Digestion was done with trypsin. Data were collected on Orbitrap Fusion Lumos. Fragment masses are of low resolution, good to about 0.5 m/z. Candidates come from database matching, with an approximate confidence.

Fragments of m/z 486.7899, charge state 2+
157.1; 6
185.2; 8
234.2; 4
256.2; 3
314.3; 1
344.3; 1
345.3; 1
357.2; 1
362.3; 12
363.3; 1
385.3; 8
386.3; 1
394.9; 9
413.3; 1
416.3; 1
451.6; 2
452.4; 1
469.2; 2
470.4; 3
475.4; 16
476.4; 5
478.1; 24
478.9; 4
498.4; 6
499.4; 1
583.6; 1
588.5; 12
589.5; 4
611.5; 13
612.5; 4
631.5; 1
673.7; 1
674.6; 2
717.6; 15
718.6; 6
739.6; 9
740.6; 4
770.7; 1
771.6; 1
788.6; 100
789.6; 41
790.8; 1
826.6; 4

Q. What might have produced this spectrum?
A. AIAELLQSK (99%)

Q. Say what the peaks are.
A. 157.1 [a(2)], 185.2 [b(2)], 234.2 [y(2)], 256.2 [b(3)], 362.3 [y(3)], 363.3 [y(3) iso1], 385.3 [b(4)], 386.3 [b(4) iso1], 394.9 [y(7)++], 470.4 [a(5)], 475.4 [y(4)], 476.4 [y(4) iso1], 478.1 [precursor-H2O++], 498.4 [b(5)], 499.4 [b(5) iso1], 588.5 [y(5)], 589.5 [y(5) iso1], 611.5 [b(6)], 612.5 [b(6) iso1], 717.6 [y(6)], 718.6 [y(6) iso1], 739.6 [b(7)], 740.6 [b(7) iso1], 788.6 [y(7)], 789.6 [y(7) iso1], 826.6 [b(8)]

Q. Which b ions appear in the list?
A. b2, b3, b4, b5, b6, b7 and b8.

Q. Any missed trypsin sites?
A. Count: 0.